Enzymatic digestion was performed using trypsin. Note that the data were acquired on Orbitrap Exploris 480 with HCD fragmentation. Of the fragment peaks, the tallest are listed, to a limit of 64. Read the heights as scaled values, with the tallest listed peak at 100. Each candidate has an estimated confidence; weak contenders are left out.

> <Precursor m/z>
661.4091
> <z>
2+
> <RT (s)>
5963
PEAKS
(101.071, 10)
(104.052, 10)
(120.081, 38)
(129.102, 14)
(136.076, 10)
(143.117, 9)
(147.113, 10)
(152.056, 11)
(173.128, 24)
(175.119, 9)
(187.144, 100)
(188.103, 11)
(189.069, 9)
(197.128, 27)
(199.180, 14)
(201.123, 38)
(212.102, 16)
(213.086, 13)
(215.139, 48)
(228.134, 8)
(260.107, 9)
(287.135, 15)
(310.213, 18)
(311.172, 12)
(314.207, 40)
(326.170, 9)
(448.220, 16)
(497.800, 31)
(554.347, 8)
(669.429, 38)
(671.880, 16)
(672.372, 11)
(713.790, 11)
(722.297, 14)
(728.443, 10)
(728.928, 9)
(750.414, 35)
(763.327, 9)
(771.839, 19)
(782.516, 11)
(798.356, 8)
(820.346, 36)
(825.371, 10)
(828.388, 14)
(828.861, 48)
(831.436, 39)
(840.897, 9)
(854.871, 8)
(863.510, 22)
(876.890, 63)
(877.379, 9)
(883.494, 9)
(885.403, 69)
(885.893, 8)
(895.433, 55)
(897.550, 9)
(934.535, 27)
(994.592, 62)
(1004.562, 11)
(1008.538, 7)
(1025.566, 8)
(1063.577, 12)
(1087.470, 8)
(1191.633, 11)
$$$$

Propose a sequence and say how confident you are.
- ITLPDLPGIGVVK	99%

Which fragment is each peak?
147.113 = y1; 669.429 = y7; 782.516 = y8; 994.592 = y10; 497.800 = y10++; 554.347 = y11++; 215.139 = b2; 129.102 = y1-H2O; 197.128 = b2-H2O; 310.213 = b3-H2O; 187.144 = a2; 228.134 = internal GIG; 326.170 = internal LPD
Apparently also in the isolation window: MGAEAIYDLLAR/2 at m/z 661.84, with 175.119 = y1; 189.069 = b2; 260.107 = b3; 750.414 = y6; 934.535 = y8; 1063.577 = y9; 1191.633 = y11